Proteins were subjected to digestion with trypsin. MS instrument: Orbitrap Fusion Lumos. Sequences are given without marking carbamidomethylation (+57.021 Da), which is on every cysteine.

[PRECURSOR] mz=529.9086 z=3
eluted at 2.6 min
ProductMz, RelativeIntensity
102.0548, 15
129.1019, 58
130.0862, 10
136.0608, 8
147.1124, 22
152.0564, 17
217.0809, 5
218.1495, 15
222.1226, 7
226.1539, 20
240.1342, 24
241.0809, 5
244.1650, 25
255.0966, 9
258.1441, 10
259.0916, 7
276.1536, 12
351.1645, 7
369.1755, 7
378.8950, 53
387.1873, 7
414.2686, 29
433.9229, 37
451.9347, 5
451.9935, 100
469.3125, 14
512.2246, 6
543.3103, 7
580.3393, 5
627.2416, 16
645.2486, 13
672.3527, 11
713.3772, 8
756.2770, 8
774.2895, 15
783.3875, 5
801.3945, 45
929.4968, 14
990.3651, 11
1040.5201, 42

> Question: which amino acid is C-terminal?
K (lysine).

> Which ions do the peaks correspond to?
147.1124 = y1 | 244.1650 = y2 | 469.3125 = y4 | 713.3772 = y6 | 259.0916 = b2 | 645.2486 = b5 | 774.2895 = b6 | 990.3651 = b8 | 129.1019 = y1-H2O | 130.0862 = y1-NH3 | 226.1539 = y2-H2O | 580.3393 = y5-H2O | 241.0809 = b2-H2O | 627.2416 = b5-H2O | 756.2770 = b6-H2O | 102.0548 = a1

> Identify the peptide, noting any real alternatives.
EERDDETDEPKPK (prob. 0.99)
Looks chimeric with: EKEEEPVAK (2+, m/z 529.77): 218.1495 = y2 | 258.1441 = b2 | 387.1873 = b3 | 414.2686 = y4 | 543.3103 = y5 | 672.3527 = y6 | 801.3945 = y7 | 929.4968 = y8